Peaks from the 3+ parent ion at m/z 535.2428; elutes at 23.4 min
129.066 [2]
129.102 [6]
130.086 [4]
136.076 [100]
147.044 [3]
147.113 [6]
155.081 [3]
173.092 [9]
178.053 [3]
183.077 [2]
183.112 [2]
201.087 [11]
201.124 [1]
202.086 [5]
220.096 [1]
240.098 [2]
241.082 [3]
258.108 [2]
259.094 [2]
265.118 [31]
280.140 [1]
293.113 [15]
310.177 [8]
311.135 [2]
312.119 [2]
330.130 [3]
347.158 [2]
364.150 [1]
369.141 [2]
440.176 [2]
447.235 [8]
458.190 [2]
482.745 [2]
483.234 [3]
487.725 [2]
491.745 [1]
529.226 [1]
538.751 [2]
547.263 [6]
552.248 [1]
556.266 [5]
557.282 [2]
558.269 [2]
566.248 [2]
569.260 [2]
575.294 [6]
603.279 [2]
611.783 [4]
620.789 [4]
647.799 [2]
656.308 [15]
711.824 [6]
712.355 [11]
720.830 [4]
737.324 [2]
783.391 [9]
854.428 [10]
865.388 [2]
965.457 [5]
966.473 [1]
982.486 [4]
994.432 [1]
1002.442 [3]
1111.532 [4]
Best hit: YEAEEQAAHQHYK (near certain, 99%)
Formula: C70H98N20O24
Precursor mass error: +0.2 ppm
Bond coverage: 12 of 12
From protein: Breast cancer metastasis-suppressor 1-like protein (LOC113503653, A0A7E5WMY6)
Residues: 137-149
Taxon: Trichoplusia ni
Order not shown by the fragments: none
Peak identities: y1-H2O 129.102, y1-NH3 130.086, Y immonium 136.076, y1 147.113, int. EA-CO 173.092, int. EA-H2O 183.077, int. EA 201.087, int. EQ-H2O 240.098, int. EE-H2O 241.082, int. EQ 258.108, int. EE 259.094, a2 265.118, int. AAH 280.140, b2 293.113, y2 310.177, int. EAE-H2O 312.119, int. EAE 330.130, b3 364.150, y3 447.235, int. AEEQ 458.190, y8-NH3^2 483.234, y8^2 491.745, y9-H2O^2 547.263, y9^2 556.266, y4-H2O 557.282, y4-NH3 558.269, int. HQHY 566.248, y4 575.294, y10-H2O^2 611.783, y10^2 620.789, y11-NH3^2 647.799, y11^2 656.308, y12-H2O^2 711.824, y5 712.355, y12^2 720.830, y6 783.391, y7 854.428, y8-NH3 965.457, y8 982.486, y9 1111.532

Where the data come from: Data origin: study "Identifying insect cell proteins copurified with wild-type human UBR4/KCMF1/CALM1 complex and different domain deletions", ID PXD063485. The sample was obtained from Trichoplusia ni. Sample conditions: strain: High Five cells; material: purified recombinant human UBR4/KCMF1/CALM1 complex with copurified insect proteins; extract: HisTrap affinity and size-exclusion purification. Enzyme used for proteolysis: trypsin. The spectra come from Orbitrap Exploris 480, and fragmentation was by HCD.